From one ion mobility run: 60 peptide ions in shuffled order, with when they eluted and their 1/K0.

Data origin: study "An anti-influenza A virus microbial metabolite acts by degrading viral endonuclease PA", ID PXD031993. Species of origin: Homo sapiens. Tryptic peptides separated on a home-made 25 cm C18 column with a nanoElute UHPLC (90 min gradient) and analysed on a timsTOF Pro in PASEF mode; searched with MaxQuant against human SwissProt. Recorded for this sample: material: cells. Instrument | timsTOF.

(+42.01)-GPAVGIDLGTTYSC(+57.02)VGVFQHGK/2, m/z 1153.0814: 72.9 min, 1/K0 1.351
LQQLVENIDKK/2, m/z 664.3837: 24.9 min, 1/K0 1.005
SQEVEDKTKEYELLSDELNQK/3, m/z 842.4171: 45.1 min, 1/K0 1.005
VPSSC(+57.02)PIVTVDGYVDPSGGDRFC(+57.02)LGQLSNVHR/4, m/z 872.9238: 67.1 min, 1/K0 1.059
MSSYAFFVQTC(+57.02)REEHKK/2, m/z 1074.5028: 32.7 min, 1/K0 1.329
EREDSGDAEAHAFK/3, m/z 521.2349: 8.6 min, 1/K0 0.833
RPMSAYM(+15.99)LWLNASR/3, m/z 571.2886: 55.0 min, 1/K0 0.823
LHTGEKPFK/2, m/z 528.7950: 7.8 min, 1/K0 0.882
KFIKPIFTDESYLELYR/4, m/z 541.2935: 63.1 min, 1/K0 0.842
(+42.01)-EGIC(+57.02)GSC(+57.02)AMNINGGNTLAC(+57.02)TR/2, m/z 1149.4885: 51.3 min, 1/K0 1.225
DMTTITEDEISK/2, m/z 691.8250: 39.6 min, 1/K0 0.955
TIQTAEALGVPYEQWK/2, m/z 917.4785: 60.9 min, 1/K0 1.134
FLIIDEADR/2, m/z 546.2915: 52.0 min, 1/K0 0.897
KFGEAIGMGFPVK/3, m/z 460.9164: 51.2 min, 1/K0 0.793
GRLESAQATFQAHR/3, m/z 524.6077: 15.6 min, 1/K0 0.845
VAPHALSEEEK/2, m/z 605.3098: 9.4 min, 1/K0 0.970
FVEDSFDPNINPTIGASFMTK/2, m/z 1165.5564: 77.3 min, 1/K0 1.251
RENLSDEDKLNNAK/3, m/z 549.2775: 8.9 min, 1/K0 0.845
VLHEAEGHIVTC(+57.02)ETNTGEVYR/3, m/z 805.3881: 25.9 min, 1/K0 0.945
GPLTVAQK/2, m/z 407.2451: 14.8 min, 1/K0 0.771
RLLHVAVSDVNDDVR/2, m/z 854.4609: 29.5 min, 1/K0 1.104
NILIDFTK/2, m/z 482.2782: 58.1 min, 1/K0 0.850
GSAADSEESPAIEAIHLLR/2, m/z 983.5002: 65.2 min, 1/K0 1.165
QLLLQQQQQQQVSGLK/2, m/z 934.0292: 40.4 min, 1/K0 1.136
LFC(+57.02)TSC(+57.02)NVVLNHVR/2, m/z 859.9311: 42.4 min, 1/K0 1.140
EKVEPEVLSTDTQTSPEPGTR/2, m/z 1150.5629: 30.2 min, 1/K0 1.260
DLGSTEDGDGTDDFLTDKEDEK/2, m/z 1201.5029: 39.8 min, 1/K0 1.234
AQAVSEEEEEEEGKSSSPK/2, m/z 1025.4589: 8.9 min, 1/K0 1.238
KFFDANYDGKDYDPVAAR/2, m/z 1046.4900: 40.7 min, 1/K0 1.183
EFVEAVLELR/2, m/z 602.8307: 70.2 min, 1/K0 0.907
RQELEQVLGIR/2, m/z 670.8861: 44.3 min, 1/K0 0.985
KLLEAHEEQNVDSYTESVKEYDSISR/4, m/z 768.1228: 40.9 min, 1/K0 1.016
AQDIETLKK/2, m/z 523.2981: 10.5 min, 1/K0 0.861
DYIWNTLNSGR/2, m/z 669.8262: 58.9 min, 1/K0 0.964
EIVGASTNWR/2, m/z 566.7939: 31.6 min, 1/K0 0.884
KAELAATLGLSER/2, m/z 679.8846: 37.3 min, 1/K0 1.004
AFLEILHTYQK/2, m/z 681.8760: 54.5 min, 1/K0 1.026
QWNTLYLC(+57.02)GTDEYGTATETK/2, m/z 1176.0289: 58.8 min, 1/K0 1.289
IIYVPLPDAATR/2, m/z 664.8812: 62.5 min, 1/K0 0.964
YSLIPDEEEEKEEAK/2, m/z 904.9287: 34.0 min, 1/K0 1.162
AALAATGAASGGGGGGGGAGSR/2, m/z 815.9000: 11.8 min, 1/K0 1.038
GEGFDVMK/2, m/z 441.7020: 30.5 min, 1/K0 0.787
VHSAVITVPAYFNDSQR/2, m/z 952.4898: 50.5 min, 1/K0 1.162
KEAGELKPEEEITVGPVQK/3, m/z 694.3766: 31.0 min, 1/K0 0.891
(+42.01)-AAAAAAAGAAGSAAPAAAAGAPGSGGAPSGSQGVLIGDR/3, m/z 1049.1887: 60.6 min, 1/K0 1.301
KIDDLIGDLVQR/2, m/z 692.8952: 62.3 min, 1/K0 1.022
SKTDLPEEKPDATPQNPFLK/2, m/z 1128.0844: 39.2 min, 1/K0 1.231
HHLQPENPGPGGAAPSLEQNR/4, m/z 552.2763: 19.8 min, 1/K0 0.909
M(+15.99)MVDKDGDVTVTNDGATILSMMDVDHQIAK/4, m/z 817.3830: 70.8 min, 1/K0 1.072
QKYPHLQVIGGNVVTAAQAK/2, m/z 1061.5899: 39.5 min, 1/K0 1.241
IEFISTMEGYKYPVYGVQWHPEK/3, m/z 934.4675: 68.4 min, 1/K0 1.134
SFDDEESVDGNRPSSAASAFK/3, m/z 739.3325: 32.1 min, 1/K0 0.913
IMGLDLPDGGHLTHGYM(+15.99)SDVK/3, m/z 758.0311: 52.1 min, 1/K0 0.943
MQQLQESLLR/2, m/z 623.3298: 42.5 min, 1/K0 0.955
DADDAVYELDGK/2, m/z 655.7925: 33.1 min, 1/K0 0.951
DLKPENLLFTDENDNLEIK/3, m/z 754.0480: 70.0 min, 1/K0 0.938
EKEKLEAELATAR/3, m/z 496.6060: 19.2 min, 1/K0 0.811
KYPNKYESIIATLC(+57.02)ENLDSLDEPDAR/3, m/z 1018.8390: 79.3 min, 1/K0 1.022
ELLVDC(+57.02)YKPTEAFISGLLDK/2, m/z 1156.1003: 83.1 min, 1/K0 1.321
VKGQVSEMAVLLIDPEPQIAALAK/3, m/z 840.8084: 82.3 min, 1/K0 1.015